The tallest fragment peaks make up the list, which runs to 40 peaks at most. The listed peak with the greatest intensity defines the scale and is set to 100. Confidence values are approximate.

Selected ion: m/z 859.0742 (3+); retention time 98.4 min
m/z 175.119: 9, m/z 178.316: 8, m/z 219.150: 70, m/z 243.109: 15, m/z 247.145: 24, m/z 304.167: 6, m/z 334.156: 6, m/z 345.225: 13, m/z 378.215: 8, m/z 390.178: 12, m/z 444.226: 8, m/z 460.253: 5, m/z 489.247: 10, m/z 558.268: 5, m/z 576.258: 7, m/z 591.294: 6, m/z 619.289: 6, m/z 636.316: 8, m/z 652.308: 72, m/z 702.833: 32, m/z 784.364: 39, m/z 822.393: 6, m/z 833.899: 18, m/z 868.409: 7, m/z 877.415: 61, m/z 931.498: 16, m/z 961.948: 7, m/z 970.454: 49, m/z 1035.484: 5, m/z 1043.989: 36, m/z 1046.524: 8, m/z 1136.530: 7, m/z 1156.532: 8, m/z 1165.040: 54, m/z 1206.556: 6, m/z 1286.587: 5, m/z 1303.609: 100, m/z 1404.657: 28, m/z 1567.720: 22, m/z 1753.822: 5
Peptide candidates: {"FVGGQFWSVYTPC[Carbamidomethyl]DTQNKDAVR": 0.99}
Chemical formula: C115H167N31O35S
Calculated monoisotopic mass: 2574.1962 Da
Explained intensity: 95%
Cleavages seen: 15 of 21
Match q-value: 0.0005
Protein match: Dipeptidase 1 (DPEP1, P16444)
Location: 75-96
Taxon: Homo sapiens
Neutral mass: 2574.201 Da
Termini: one end was not made by the enzyme
Fragment annotation: 175.119 y1+ | 219.150 a2+ | 243.109 internal QN | 247.145 b2+ | 304.167 b3+ | 334.156 internal FW | 345.225 y3+ | 390.178 internal GGQF | 460.253 y4+ | 489.247 b5+ | 619.289 b6-NH3+ | 636.316 b6+ | 652.308 y11++ | 702.833 y12++ | 784.364 y13++ | 822.393 b7+ | 833.899 y14++ | 868.409 y15-H2O++ | 877.415 y15++ | 931.498 y8+ | 961.948 y16-NH3++ | 970.454 y16++ | 1035.484 y17-NH3++ | 1043.989 y17++ | 1046.524 y9+ | 1136.530 y19++ | 1156.532 y20-NH3++ | 1165.040 y20++ | 1206.556 y10+ | 1286.587 y11-NH3+ | 1303.609 y11+ | 1404.657 y12+ | 1567.720 y13+ | 1753.822 y15+

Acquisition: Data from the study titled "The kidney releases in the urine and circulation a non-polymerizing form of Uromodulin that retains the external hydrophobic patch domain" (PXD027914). The sample derives from Homo sapiens. The sample: method: Orbitrap Fusion Lumos, trypsin digest, EThcD. The digestion used trypsin. Method used for fragmentation: HCD.